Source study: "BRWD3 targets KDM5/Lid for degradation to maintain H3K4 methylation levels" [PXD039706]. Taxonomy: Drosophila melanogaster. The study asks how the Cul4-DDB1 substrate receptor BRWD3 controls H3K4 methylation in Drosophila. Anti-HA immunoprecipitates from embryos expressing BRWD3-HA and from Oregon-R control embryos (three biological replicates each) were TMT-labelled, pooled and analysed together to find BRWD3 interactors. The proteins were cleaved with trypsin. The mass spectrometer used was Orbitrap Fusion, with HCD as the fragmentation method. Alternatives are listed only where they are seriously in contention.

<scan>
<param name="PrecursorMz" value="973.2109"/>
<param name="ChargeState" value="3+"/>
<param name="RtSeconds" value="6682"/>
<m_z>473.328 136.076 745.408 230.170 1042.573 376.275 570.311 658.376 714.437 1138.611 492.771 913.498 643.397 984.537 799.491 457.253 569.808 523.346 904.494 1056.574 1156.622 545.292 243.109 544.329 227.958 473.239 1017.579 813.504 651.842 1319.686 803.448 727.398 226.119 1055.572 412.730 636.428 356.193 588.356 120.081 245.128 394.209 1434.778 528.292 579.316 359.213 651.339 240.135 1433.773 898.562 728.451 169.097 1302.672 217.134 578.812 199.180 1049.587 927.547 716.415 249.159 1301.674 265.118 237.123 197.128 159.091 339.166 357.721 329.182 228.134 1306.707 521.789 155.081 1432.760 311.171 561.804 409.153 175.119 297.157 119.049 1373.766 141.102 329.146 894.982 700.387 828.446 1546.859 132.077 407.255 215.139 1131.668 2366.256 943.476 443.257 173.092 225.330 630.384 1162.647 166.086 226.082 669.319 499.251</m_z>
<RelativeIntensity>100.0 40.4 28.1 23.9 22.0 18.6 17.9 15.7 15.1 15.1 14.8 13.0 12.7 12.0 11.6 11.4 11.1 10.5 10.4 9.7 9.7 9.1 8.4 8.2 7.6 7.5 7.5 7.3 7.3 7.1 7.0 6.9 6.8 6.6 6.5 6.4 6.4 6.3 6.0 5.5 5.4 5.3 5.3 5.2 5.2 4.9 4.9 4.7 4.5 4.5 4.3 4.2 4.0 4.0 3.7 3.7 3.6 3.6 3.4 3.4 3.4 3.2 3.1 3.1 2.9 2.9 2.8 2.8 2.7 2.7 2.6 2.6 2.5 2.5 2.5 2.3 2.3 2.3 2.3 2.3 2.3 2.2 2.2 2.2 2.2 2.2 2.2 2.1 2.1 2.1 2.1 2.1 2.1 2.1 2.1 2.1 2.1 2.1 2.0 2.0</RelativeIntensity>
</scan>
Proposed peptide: [+229.1629]-EWISPAAATYIINQLLTSQDPK[+229.1629]
Reliability: 0.99
Theoretical neutral mass: 2916.6003 Da; Mass error: +3.6 ppm; Backbone bonds with an ion: 17 of 21; Measured neutral mass: 2916.611 Da; Residues whose order the peaks leave open: P5-A6, I12-L15
Explained peaks: imm Y 136.076, int PA-28 141.102, int AT-18 155.081, imm W 159.091, int PA 169.097, int AT 173.092, int LT-18 197.128, int LT 215.139, int IN 228.134, whole tag 230.170, int TY-28 237.123, int PAA 240.135, int NQ 243.109, int TY 265.118, int PAAA 311.171, int INQ 356.193, b1 359.213, y1 376.275, y2 473.328, b2 545.292, y3 588.356, a3 630.384, b3 658.376, y4 716.415, b4-18 727.398, b4 745.408, y5 803.448, y6 904.494, b6 913.498, b7 984.537, y7 1017.579, b8 1055.572, b9-18 1138.611, b9 1156.622, b10-18 1301.674, b10-18 M+1 1302.672, b10 1319.686, b11 1432.760